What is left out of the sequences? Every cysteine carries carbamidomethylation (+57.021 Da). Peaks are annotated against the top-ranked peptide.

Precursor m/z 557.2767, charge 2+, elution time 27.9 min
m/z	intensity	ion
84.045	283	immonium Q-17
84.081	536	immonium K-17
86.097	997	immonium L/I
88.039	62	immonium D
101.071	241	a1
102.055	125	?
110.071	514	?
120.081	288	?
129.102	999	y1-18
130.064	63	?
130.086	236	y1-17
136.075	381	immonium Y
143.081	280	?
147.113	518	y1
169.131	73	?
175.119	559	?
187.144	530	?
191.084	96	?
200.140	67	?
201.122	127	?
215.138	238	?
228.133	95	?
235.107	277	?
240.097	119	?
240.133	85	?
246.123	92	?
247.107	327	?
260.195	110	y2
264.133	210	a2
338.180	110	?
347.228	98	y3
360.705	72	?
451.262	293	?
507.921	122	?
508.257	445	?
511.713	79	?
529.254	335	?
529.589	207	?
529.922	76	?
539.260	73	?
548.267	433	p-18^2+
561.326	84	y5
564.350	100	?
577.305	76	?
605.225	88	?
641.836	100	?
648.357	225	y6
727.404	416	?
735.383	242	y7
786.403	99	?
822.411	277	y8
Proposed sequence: QYSSSVDSLK
Estimated confidence: 0.99
Runners-up: none in contention
Molecular formula: C47H76N12O19; Theoretical neutral mass: 1112.5350 Da; Precursor mass error: +3.5 ppm; Organism: Nasonia vitripennis; Precursor neutral mass: 1112.539 Da; Residues the ladder does not order: Q1-Y2, V6-D7

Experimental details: The biological source of the sample is Nasonia vitripennis. The protease here was trypsin. Source instrument: Q Exactive HF.